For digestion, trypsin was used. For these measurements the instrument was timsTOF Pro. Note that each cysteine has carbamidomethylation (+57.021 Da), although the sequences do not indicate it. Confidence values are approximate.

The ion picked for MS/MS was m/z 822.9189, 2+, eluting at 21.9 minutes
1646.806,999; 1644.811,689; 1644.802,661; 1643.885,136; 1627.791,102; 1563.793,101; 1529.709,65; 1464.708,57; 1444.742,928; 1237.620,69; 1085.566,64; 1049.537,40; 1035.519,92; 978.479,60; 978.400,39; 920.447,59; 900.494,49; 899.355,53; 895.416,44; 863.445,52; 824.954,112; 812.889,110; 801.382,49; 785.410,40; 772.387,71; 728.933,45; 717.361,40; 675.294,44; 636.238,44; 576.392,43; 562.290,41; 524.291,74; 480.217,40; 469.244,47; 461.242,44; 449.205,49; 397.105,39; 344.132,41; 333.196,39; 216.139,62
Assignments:
m/z 461.242: y8(2+)
m/z 1035.519: y9
m/z 1444.742: y14
Candidate sequences:
1. EAPGAAINQAGIEEFK	tentative, 60%
2. another sequence or form	tentative, 40%